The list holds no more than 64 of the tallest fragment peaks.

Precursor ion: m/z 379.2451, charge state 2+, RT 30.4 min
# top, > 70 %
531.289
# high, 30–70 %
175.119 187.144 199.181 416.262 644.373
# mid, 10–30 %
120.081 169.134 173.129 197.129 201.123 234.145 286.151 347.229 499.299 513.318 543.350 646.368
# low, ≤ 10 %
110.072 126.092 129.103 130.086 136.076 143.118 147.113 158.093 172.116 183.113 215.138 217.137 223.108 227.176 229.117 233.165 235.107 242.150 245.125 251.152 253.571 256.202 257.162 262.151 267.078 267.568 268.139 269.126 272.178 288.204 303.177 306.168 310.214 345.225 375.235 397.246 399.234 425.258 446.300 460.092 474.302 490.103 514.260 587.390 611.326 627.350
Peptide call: TLPVLSK
Reliability: near certain
Mods: none | Calculated mass: 756.4745 Da | Matched intensity: 23% | Cleavages seen: 5 of 6 | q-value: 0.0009 | Measured neutral mass: 756.476 Da
Peak assignments: y_1+ 147.113 | y_2+ 234.145 | y_3+ 347.229 | y_4+ 446.300 | y_5+ 543.350 | y_5++ 272.178 | b_2+ 215.138 | y_1-H2O+ 129.103 | y_1-NH3+ 130.086 | b_2-H2O+ 197.129 | a_2+ 187.144 | int. LPV 310.214 | int. PVLS 397.246

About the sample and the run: Source organism: Moorella thermoacetica ATCC 39073. Sample details: strain: ATCC 39073. Proteins were cut into peptides with trypsin. Spectra from Orbitrap Fusion Lumos, fragmentation method HCD.